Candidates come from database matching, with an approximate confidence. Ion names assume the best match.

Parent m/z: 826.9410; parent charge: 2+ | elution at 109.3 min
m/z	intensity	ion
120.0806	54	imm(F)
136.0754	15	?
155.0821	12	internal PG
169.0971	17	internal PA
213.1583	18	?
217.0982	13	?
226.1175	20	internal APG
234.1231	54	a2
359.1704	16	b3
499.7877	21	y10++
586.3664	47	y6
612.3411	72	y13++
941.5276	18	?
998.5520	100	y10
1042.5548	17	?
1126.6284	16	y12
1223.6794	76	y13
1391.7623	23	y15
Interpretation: NFPAPGAPSLDGAGLLR
Chance of being right: 90%
Other contenders: nothing close
Mods: none
Formula: C74H117N21O22
Monoisotopic mass: 1651.8682 Da
Bonds covered: 6 of 16
Protein: Inosine-5'-monophosphate dehydrogenase (CHLRE_14g614300v5, A8JAP7)
Residues: 223-239
Species: Chlamydomonas reinhardtii

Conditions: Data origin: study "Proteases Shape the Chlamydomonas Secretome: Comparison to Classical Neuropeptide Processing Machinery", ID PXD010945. The sample derives from Chlamydomonas reinhardtii. The sample was digested using trypsin. MS/MS acquired on Orbitrap Fusion.